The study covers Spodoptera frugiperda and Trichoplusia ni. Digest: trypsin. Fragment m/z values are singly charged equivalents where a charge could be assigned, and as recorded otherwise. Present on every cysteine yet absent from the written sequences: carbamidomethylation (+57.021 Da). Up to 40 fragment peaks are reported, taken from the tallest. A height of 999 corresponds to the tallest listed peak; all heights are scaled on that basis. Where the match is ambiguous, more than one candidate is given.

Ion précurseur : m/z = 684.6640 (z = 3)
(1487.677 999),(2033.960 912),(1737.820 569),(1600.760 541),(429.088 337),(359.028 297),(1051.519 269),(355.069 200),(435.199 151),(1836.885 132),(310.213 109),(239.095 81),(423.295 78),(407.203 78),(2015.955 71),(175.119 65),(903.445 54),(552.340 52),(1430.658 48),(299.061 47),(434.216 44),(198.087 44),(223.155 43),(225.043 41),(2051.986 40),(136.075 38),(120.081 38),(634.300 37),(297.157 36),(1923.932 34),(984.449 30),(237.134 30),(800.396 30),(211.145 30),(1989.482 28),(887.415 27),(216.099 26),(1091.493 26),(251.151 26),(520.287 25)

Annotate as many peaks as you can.
y1 +R at 175.119 | y8 at 1051.519 | y10(2+) +TD at 634.300 | y11 +Y at 1430.658 | y12 +G at 1487.677 | y13 +I at 1600.760 | y14 +H at 1737.820 | y15 +V at 1836.885 | y16 +S at 1923.932 | b2 +QS at 216.099 | y6-NH3 at 800.396 | y7-NH3 at 887.415 | b2-H2O at 198.087 | b3-H2O at 297.157 | b4-H2O at 434.216 | b4-NH3 at 435.199 | b9-NH3 at 984.449 | parent at 2051.986 | internal HI-CO at 223.155 | internal VH at 237.134 | internal HI at 251.151 | immonium F at 120.081 | immonium Y at 136.075

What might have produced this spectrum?
1. QSVHIGYTDFSEEEVRR, very strong

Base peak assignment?
mz=1487.677; ion=y12; description=the last 12 residues (GYTDFSEEEVRR), charge 1+

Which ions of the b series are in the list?
b2.

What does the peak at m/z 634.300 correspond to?
The ion at m/z 634.300 is y10(2+), corresponding to the last 10 residues (TDFSEEEVRR), charge 2+.

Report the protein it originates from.
LOW QUALITY PROTEIN: deubiquitinase DESI2-like (LOC113505138, A0A7E5WRS6, Trichoplusia ni), residues 140 to 156; number of other genes with the same peptide: 1.